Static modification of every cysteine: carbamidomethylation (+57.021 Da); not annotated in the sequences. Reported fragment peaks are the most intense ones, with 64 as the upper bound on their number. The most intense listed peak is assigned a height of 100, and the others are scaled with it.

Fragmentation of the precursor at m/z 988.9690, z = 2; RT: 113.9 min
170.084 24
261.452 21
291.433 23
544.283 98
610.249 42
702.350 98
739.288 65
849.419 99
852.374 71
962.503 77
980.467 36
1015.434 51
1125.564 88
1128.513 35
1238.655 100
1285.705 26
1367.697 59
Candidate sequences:
1. IDDEHELYLFGTPGQSR (confidence 90%)
Modified residues: none
Formula: C87H129N23O30
Precursor mass error: -2.1 ppm
Intensity explained: 87%
Cleavages seen: 7 of 16
Source protein: GTP-binding protein (aq_1844, O67698)
Protein's organism: Aquifex aeolicus
Neutral mass: 1975.923 Da
Residues whose order the peaks leave open: I1-H5, G11-T12, P13-R17
What each peak is: y(5) 544.283, b(5) 610.249, y(7) 702.350, b(6) 739.288, y(8) 849.419, b(7) 852.374, y(9) 962.503, b(8) 1015.434, y(10) 1125.564, b(9) 1128.513, y(11) 1238.655, y(12) 1367.697

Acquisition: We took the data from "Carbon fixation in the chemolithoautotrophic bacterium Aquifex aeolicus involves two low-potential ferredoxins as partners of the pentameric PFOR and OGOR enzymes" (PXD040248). The sample was prepared from Aquifex aeolicus. Sample details: strain: VF5; material: cells; medium: SME mineral medium with thiosulfate under H2/CO2; time: late exponential phase; extract: total protein extract (5% SDS), S-Trap digestion. Peptides were generated by digestion with trypsin. MS2 spectra: HCD, acquired on Q Exactive.